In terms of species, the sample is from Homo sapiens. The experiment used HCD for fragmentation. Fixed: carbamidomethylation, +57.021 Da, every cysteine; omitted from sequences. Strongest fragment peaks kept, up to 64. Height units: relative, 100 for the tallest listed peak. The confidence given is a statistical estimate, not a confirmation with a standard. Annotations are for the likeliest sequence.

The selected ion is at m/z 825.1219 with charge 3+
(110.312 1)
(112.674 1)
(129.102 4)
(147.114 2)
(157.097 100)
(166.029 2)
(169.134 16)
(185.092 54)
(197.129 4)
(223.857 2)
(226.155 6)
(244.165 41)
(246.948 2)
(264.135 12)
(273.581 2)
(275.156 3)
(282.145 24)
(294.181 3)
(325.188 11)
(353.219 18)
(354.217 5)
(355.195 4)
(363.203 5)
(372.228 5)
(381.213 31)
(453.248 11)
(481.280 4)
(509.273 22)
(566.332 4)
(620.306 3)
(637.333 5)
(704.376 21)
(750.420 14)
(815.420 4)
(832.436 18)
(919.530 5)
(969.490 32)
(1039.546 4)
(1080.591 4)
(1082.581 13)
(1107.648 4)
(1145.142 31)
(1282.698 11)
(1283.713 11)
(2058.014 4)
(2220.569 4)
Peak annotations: 129.10 (y1-H2O) | 147.11 (y1) | 157.10 (a2) | 169.13 (internal PV-CO) | 185.09 (b2) | 197.13 (internal PV) | 226.16 (y2-H2O) | 244.17 (y2) | 264.14 (b3-H2O) | 282.15 (b3) | 294.18 (internal PPV) | 325.19 (internal PVQ) | 353.22 (a4) | 354.22 (y3-H2O) | 355.20 (y3-NH3) | 363.20 (b4-H2O) | 372.23 (y3) | 381.21 (b4) | 453.25 (internal PVQQ) | 481.28 (a5) | 509.27 (b5) | 566.33 (internal PVQQI) | 620.31 (b6-NH3) | 637.33 (b6) | 704.38 (y6) | 750.42 (b7) | 832.44 (y7) | 969.49 (y8) | 1082.58 (y9) | 1145.14 (y20(2+)) | 1282.70 (y11) | 1283.71 (y11 isotope)
Peptide call: SPPVQQISQLLSLLHQGQFQPK [99%]
Modified residues: none
Formula: C112H181N31O32
Calculated mass: 2472.3489 Da
Mass error: -2.0 ppm
Intensity explained: 93%
Backbone bonds with an ion: 14 of 21
Organism: Homo sapiens
Order not shown by the fragments: S1-P2, S8-L11, S12-L13, G17-F19